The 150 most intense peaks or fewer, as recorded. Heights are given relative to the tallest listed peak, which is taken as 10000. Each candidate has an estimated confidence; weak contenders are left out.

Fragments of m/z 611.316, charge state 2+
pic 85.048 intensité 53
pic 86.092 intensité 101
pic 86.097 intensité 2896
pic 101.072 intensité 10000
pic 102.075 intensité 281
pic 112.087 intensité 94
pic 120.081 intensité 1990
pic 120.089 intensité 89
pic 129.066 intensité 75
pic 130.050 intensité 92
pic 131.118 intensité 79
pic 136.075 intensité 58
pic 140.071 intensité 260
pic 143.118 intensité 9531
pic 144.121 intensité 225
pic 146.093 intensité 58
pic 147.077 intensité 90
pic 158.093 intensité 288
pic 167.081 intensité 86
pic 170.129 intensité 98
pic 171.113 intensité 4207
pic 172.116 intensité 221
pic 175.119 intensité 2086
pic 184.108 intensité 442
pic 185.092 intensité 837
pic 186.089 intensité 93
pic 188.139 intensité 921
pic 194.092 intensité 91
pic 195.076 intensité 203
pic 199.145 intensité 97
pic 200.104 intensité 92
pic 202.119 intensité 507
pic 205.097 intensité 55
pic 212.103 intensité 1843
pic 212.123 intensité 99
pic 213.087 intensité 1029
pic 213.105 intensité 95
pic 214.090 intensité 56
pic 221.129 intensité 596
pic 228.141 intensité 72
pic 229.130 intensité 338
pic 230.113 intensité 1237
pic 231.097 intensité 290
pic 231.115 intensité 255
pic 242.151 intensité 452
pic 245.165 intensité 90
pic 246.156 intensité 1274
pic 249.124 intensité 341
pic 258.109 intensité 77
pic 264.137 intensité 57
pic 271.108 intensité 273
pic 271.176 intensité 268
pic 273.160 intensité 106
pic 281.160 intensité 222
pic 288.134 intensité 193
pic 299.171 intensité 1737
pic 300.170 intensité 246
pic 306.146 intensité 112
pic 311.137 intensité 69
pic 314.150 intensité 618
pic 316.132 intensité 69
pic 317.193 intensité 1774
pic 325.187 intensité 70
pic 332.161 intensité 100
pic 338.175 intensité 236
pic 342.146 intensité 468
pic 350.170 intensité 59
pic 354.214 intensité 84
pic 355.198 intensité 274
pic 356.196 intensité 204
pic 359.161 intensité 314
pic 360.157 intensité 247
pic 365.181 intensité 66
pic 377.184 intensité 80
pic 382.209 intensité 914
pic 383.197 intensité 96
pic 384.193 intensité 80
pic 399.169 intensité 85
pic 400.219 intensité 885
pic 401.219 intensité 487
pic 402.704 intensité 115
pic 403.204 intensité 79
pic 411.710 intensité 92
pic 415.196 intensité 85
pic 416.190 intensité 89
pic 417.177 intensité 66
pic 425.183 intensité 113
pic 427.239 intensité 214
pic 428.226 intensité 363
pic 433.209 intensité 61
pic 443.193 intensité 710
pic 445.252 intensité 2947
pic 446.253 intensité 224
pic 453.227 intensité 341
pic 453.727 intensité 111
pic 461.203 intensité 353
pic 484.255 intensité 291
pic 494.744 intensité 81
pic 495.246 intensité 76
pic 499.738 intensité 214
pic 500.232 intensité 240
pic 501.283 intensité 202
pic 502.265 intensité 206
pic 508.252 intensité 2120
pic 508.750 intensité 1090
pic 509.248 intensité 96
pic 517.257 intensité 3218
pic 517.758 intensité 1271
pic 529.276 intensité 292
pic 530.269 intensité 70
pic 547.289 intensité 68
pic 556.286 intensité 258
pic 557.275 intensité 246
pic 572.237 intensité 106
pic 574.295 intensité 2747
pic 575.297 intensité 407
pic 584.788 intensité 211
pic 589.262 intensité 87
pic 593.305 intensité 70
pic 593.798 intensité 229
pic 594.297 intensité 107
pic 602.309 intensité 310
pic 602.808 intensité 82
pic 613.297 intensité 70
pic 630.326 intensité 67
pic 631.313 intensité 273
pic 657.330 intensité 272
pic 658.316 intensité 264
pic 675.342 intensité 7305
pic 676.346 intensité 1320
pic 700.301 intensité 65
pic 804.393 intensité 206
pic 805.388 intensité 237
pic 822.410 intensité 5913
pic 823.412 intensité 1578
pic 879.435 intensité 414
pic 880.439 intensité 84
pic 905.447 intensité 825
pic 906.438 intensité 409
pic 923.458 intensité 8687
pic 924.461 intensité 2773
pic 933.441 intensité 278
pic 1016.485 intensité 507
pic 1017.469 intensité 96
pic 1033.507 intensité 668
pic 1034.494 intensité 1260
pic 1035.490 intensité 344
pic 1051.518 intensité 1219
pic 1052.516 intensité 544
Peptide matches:
1. GLQTFTEQAAR, probability 0.99
Mods: none
Formula: C52H84N16O18
Calculated mass: 1220.6149 Da
From protein: PEGA domain-containing protein (MXAN_5743, Q1D0E3)
Residues: 283-293
Observed mass: 1220.617 Da
Order not shown by the fragments: G1-L2
Interpreted peaks: 101.07 imm Q, 143.12 a2, 923.46 y8, 675.34 y6, 822.41 y7, 171.11 b2, 517.26 y9-H2O(2+), 445.25 y4, 86.10 imm L/I, 924.46 y8 M+1, 574.30 y5, 175.12 y1, 120.08 imm F, 212.10 int. QT-H2O, 317.19 y3, 299.17 b3, 823.41 y7 M+1, 676.35 y6 M+1, 246.16 y2, 517.76 y9-H2O(2+) M+1, 1034.49 y9-NH3, 230.11 int. QT, 1051.52 y9, 213.09 int. TE-H2O, 382.21 b4-H2O, 400.22 b4, 1033.51 y9-H2O, 221.13 int. TF-CO, 1052.52 y9 M+1, 202.12 int. QT-CO, 401.22 b4 M+1, 242.15 int. LQ, 906.44 y8-NH3, 575.30 y5 M+1, 428.23 y4-NH3, 1035.49 y9-NH3 M+1, 249.12 int. TF, 453.23 y8-H2O(2+), 229.13 y2-NH3, 602.31 p-H2O(2+), 529.28 b5-H2O, 231.10 int. TE, 158.09 y1-NH3, 102.08 imm Q M+1, 631.31 b6-NH3, 657.33 y6-H2O, 271.18 a3, 658.32 y6-NH3, 556.29 y5-H2O, 231.12 int. TF-H2O, 300.17 y3-NH3, 805.39 y7-NH3, 338.18 y6(2+), 144.12 a2 M+1, 446.25 y4 M+1, 281.16 b3-H2O, 172.12 b2 M+1, 427.24 y4-H2O, 804.39 y7-H2O, 402.70 y7-H2O(2+), 453.73 y8-H2O(2+) M+1, 332.16 int. TFT-H2O, 383.20 b4-NH3, 213.11 int. QT-H2O M+1, 112.09 imm R-NH3, 411.71 y7(2+), 200.10 int. QA, 602.81 p-H2O(2+) M+1, 377.18 int. QTF, 403.20 y7-H2O(2+) M+1, 258.11 int. EQ, 547.29 b5, 630.33 b6-H2O, 350.17 int. TFT, 214.09 int. TE-H2O M+1

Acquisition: Origin (species): Myxococcus xanthus DK 1622. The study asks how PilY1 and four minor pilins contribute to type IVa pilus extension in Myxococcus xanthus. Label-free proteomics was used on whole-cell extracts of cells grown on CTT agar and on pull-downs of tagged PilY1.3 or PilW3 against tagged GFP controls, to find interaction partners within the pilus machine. Conditions of this sample: strain: DK1622 derivative. Proteins were proteolysed with trypsin. MS used: Q Exactive.